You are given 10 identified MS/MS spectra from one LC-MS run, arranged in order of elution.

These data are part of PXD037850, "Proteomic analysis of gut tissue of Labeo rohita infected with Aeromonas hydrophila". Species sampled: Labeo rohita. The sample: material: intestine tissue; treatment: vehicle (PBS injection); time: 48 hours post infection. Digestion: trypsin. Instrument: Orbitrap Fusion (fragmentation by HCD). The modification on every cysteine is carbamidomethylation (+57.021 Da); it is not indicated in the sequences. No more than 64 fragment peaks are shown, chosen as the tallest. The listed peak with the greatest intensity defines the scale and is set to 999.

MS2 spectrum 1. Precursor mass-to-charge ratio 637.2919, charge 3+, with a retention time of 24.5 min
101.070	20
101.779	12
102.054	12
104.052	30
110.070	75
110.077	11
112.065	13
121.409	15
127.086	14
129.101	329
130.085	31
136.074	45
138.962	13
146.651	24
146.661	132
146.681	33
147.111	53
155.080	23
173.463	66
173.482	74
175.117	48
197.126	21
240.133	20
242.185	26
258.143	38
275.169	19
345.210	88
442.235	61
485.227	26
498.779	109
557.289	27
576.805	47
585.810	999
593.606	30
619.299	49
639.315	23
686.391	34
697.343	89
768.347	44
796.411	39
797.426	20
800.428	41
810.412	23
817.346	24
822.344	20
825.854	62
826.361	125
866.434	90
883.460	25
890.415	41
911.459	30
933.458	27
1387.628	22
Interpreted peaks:
mz,ion
147.111,y1
275.169,y2
697.343,y6
796.411,y7
768.347,y13++
825.854,y14++
593.606,y15+++
129.101,y1-H2O
130.085,y1-NH3
258.143,y2-NH3
817.346,y14-NH3++
101.070,immonium Q
102.054,immonium E
104.052,immonium M
110.070,immonium H
136.074,immonium Y
Call: MKDEENTEHVGTTYQK (strong, 90%)
Modifications: none

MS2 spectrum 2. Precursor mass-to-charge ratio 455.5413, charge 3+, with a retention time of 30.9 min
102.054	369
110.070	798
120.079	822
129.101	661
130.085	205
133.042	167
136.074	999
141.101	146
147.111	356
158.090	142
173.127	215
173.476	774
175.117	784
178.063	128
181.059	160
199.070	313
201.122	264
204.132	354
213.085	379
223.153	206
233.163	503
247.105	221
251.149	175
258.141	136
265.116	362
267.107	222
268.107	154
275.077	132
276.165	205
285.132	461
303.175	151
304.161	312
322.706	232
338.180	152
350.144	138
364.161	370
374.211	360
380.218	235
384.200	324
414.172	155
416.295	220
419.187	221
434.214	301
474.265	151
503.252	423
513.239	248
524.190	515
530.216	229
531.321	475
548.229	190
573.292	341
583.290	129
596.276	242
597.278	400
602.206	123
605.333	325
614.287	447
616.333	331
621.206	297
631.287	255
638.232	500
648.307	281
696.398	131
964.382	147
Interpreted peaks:
mz,ion
147.111,y1
204.132,y2
364.161,y3
524.190,y4
638.232,y5
384.200,b3
513.239,b4
614.287,b5
129.101,y1-H2O
130.085,y1-NH3
621.206,y5-NH3
964.382,y8-NH3
596.276,b5-H2O
414.172,int FHE
102.054,immonium E
110.070,immonium H
120.079,immonium F
133.042,immonium C(cam)
Call: VFHETLNCCGK (very strong, 99%)
Modifications: only the fixed ones

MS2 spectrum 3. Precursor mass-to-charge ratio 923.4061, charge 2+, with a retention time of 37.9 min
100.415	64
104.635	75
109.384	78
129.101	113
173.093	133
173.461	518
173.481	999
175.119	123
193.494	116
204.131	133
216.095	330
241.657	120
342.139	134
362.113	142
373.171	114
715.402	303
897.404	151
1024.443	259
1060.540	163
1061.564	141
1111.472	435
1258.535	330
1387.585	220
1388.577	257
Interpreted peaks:
mz,ion
204.131,y2
1024.443,y11
1111.472,y12
1258.535,y13
1387.585,y14
216.095,b2
129.101,y1-H2O
342.139,b4-H2O
1388.577,y14 isotope
Call: SQSGVEFSTGGSSNTDTGK (strong, 90%)
Modifications: none

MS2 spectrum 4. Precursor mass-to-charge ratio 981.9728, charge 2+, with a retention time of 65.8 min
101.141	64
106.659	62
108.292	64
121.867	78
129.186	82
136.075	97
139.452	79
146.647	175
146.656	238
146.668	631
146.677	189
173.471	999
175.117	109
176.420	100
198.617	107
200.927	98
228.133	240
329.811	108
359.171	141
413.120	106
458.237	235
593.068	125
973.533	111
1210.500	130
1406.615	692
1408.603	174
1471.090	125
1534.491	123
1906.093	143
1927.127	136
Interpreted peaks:
mz,ion
175.117,y1
1210.500,y10
1406.615,y12
228.133,b2
359.171,b3
458.237,b4
136.075,immonium Y
Call: QVMVVPVGPTCEEYAQR (strong, 90%)
Modifications: only the fixed ones

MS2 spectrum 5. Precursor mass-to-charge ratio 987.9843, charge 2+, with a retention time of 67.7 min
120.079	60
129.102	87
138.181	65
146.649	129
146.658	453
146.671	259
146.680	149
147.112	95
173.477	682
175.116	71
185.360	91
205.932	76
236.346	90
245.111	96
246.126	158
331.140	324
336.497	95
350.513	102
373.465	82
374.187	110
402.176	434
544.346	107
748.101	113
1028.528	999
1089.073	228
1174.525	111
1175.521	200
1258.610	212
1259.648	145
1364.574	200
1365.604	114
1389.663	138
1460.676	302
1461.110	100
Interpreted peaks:
mz,ion
147.112,y1
544.346,y5
1028.528,y11
1258.610,y13
1389.663,y14
1460.676,y15
331.140,b3
402.176,b4
129.102,y1-H2O
246.126,a2
Call: CIGAIAMTEPGAGSDLQGVK (strong, 90%)
Modifications: only the fixed ones

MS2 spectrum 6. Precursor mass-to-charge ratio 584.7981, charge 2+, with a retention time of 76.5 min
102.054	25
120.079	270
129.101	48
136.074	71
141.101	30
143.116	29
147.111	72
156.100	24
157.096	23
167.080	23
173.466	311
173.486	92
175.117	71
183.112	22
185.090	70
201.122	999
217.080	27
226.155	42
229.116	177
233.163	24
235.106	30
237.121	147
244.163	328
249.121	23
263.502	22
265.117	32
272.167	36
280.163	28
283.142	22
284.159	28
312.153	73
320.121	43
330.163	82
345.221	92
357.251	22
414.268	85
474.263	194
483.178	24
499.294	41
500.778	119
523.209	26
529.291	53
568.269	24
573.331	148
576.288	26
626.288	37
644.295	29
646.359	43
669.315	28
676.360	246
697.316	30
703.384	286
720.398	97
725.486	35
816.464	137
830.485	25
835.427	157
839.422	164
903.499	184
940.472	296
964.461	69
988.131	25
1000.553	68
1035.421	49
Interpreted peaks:
mz,ion
147.111,y1
244.163,y2
414.268,y4
529.291,y5
676.360,y6
839.422,y7
940.472,y8
229.116,b2
330.163,b3
129.101,y1-H2O
226.155,y2-H2O
312.153,b3-H2O
201.122,a2
237.121,int TY-CO
265.117,int TY
320.121,int FDG
120.079,immonium F
136.074,immonium Y
Call: DITYFDGLPK (very strong, 99%)
Modifications: none

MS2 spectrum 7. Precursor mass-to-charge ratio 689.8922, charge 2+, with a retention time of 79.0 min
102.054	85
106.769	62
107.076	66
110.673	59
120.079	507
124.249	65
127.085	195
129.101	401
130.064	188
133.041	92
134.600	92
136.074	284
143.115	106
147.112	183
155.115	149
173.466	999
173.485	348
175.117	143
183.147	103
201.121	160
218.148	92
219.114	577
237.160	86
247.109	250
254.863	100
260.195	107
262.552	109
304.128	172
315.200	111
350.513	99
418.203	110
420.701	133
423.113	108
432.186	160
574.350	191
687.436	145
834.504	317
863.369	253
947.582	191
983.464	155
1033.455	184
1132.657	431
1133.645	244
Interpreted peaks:
mz,ion
147.112,y1
260.195,y2
574.350,y6
687.436,y7
834.504,y8
947.582,y9
1132.657,y11
247.109,b2
304.128,b3
432.186,b4
129.101,y1-H2O
219.114,a2
120.079,immonium F
Call: M(+15.99)VGQIFLGGSILK (very strong, 99%)
Modifications: oxidation on M1

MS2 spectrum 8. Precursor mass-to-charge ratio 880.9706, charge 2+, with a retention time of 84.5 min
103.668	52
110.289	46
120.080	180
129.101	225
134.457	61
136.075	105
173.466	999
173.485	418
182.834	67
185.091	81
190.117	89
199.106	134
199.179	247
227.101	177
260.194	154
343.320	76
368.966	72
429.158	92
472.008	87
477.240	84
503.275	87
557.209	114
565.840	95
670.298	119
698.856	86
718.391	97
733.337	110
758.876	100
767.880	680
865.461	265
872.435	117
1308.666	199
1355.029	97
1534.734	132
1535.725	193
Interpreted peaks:
mz,ion
260.194,y2
718.391,y6
865.461,y7
1308.666,y11
1534.734,y13
767.880,y13++
129.101,y1-H2O
758.876,y13-H2O++
199.179,a2
429.158,int PESD
670.298,int PESDQI
120.080,immonium F
1535.725,y13 isotope
Call: LIPESDQIFTEVELK (strong, 90%)
Modifications: none

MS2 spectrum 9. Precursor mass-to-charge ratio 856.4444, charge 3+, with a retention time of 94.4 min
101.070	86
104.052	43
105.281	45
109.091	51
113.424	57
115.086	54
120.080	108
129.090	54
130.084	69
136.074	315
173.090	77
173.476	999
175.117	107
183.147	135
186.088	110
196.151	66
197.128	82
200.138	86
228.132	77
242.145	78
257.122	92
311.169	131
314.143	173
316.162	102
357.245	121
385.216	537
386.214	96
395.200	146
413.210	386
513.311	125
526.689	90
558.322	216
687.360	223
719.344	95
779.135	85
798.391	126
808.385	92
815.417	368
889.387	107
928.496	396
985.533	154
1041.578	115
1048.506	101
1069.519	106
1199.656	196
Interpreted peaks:
mz,ion
357.245,y3
558.322,y6
687.360,y7
815.417,y8
928.496,y9
1041.578,y10
1199.656,y12
186.088,b3
257.122,b4
314.143,b5
413.210,b6
130.084,y1-NH3
242.145,y5-H2O++
798.391,y8-NH3
1069.519,y21-NH3++
395.200,b6-H2O
101.070,a2
385.216,a6
173.090,int TA
197.128,int VP
228.132,int AGV
316.162,int PAF
120.080,immonium F
136.074,immonium Y
Call: AGGAGVPAFFTATGYGTLIQEGGSPIK (strong, 90%)
Modifications: none

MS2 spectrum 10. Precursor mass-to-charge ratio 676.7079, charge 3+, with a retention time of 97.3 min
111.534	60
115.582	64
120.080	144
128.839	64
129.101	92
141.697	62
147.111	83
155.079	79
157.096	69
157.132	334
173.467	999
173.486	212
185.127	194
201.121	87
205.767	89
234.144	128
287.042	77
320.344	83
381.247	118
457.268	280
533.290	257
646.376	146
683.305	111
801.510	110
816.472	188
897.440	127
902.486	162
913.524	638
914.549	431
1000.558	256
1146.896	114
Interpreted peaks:
mz,ion
147.111,y1
234.144,y2
533.290,y5
646.376,y6
816.472,y8
913.524,y9
457.268,y9++
1000.558,y10
185.127,b2
129.101,y1-H2O
683.305,b7-H2O
897.440,b9-H2O
157.132,a2
155.079,int PG
201.121,int IS
381.247,int PGLL
Call: ALAGCDLLTISPGLLGELSK (strong, 90%)
Modifications: only the fixed ones